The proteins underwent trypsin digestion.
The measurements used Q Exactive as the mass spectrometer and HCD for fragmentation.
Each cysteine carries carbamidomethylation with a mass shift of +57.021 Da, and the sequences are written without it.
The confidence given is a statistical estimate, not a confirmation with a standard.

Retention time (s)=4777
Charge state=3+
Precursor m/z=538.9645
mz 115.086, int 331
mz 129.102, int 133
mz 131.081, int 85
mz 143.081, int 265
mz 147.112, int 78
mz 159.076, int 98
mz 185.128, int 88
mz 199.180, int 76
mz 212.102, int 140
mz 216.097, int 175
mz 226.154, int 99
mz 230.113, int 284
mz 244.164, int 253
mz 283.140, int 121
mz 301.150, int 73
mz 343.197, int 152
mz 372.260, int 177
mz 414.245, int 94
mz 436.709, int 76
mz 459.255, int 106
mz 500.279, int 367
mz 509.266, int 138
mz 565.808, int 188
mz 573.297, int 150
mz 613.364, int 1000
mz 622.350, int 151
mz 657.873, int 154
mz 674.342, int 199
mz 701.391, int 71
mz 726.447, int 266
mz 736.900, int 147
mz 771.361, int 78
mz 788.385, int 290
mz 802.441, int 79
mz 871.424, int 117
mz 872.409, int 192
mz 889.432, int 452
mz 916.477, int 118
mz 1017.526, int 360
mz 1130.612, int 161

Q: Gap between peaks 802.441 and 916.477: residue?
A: gap=114.036; residue=asparagine (N); residue mass=114.043

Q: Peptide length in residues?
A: Its length is 16 residues.

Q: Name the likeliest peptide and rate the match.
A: {"AASAALITNTNSQPKK": 0.95}

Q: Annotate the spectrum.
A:
y9: 1017.526
a2: 115.086
b3: 230.113
b2: 143.081
y10++: 565.808
y3: 372.260
TN internal: 216.097
y10: 1130.612
y12++: 657.873
SAAL internal: 343.197
y11++: 622.350
y14++: 736.900
b3-H2O: 212.102
y9++: 509.266
y1-H2O: 129.102
b4-H2O: 283.140
y8: 916.477
PK internal: 226.154
AS internal: 159.076
AL internal: 185.128
AS-CO internal: 131.081
y7: 802.441
y1: 147.112
b4: 301.150
y6: 701.391

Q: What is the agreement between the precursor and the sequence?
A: Expected m/z 538.9652; deviation -1.2 ppm.

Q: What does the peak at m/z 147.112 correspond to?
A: It is y1 at m/z 147.112: the last residue (K), charge 1+.

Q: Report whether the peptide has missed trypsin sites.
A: Total missed: 1 (after K15).